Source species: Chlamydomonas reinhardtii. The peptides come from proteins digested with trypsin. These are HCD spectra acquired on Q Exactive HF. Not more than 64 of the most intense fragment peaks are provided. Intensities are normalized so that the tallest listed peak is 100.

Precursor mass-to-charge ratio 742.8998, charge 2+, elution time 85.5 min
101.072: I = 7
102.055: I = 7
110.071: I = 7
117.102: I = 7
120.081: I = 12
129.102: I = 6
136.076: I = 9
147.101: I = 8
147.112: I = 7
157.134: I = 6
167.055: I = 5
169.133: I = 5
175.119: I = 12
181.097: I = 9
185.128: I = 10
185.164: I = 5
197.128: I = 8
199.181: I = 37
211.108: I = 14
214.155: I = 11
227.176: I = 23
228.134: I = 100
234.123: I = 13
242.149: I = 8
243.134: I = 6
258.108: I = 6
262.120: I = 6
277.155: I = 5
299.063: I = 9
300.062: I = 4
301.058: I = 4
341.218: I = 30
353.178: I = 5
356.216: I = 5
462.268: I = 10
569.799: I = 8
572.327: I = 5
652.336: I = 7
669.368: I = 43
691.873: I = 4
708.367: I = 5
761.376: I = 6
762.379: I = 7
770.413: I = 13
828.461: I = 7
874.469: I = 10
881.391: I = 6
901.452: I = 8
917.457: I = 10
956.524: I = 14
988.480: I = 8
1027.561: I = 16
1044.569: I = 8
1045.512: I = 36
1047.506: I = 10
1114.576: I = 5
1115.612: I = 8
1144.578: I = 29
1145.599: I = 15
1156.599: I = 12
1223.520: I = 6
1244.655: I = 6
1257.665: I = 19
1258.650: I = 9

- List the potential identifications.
  VQIVGSMTPPGSVGR (prob. 0.99)

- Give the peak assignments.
  101.07 is Imm-Q, 175.12 is y1+, 211.11 is b2-NH3+, 214.16 is internal-QI-CO, 228.13 is b2+, 242.15 is internal-QI, 341.22 is b3+, 652.34 is y7-NH3+, 669.37 is y7+, 770.41 is y8+, 901.45 is y9+, 988.48 is y10+, 1045.51 is y11+, 1144.58 is y12+, 1257.67 is y13+